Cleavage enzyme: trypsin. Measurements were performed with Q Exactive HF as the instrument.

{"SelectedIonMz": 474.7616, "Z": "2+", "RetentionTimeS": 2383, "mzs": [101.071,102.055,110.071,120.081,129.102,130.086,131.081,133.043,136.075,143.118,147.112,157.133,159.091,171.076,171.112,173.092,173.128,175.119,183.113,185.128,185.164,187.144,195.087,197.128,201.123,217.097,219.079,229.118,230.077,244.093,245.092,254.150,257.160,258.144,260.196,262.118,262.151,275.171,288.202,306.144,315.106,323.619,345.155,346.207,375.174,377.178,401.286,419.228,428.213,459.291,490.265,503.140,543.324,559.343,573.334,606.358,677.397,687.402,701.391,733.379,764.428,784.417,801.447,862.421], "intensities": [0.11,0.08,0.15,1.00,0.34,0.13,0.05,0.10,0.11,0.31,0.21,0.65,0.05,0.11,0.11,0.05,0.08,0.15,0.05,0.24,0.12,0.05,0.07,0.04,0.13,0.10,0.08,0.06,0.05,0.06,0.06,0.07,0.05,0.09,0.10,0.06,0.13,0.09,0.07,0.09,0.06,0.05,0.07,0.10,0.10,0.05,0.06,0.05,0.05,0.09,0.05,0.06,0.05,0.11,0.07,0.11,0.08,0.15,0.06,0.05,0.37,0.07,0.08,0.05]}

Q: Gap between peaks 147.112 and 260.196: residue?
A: The match is leucine or isoleucine (L/I): gap 113.084, residue mass 113.084.

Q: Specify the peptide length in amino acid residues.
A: Peptide length = 9 residues.

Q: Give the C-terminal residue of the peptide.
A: Residue: lysine (K).

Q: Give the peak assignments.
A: 147.112: y1 +K, 260.196: y2 +L, 559.343: y5 +ADL, 687.402: y7 +GA, 801.447: y8 +N, 262.118: b2 +FN, 129.102: y1-H2O, 130.086: y1-NH3, 784.417: y8-NH3, 245.092: b2-NH3, 120.081: imm(F)

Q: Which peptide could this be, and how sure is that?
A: FNGAADLLK
Certainty: 0.99